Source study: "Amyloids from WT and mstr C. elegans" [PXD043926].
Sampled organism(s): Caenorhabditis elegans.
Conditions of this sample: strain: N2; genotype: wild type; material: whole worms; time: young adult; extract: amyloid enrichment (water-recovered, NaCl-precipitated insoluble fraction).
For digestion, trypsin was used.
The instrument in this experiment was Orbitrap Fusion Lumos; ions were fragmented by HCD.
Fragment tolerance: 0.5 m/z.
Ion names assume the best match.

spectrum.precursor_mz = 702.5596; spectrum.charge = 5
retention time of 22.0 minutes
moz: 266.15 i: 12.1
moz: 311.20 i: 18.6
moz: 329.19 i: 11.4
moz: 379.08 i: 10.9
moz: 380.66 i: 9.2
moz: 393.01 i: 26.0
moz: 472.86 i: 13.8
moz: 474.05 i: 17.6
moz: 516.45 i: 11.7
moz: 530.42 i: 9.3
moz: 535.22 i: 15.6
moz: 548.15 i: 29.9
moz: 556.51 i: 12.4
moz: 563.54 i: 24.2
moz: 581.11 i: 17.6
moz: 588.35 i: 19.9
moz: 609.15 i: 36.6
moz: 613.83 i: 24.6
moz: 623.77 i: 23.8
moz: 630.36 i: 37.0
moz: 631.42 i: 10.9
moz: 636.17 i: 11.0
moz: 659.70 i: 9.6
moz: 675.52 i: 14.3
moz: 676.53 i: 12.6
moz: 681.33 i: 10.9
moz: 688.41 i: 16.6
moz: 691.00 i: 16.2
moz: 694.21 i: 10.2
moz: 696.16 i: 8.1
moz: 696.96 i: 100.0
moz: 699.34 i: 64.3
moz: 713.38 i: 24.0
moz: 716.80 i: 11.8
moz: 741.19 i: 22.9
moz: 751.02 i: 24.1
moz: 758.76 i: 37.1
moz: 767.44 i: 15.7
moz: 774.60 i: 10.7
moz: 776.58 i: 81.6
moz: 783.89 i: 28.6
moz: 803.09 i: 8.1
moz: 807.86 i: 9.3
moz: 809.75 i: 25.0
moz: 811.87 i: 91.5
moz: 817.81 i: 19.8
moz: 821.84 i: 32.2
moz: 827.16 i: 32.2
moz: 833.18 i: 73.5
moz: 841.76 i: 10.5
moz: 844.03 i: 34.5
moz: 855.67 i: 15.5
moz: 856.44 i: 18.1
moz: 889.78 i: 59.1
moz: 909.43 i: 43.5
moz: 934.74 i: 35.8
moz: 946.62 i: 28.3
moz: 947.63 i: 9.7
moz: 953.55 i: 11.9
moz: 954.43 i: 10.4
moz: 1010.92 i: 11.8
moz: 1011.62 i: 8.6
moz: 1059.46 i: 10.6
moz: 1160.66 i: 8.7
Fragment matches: 1059.46 y9 | 530.42 y9++ | 1160.66 y10 | 821.84 y15++ | 827.16 y22+++ | 909.43 y24+++ | 266.15 b2 | 393.01 b7++ | 472.86 b8++ | 516.45 b9++ | 934.74 b16++ | 1011.62 b18++ | 329.19 y3-H2O | 767.44 b7-NH3 | 630.36 y11++ or b6-NH3 | 889.78 y16++ or y7 | 946.62 y8 or y17++ | 699.34 prec-H2O^5
Sequence: HKNVPAHC[+57.0215]SPAFRDIHPGDLVTIGEC[+57.0215]RPLSK
Confidence in the match: 99%
Monoisotopic mass: 3507.7616 Da | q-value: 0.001 | Protein match: Small ribosomal subunit protein uS17 (rps-11, Q20206) | Protein positions: 103-133 | Taxon: Caenorhabditis elegans | Neutral mass: 3507.762 Da | Residues the ladder does not order: H1-K2, N3-H7, P10-H16, P17-G18, D19-V21, I23-K31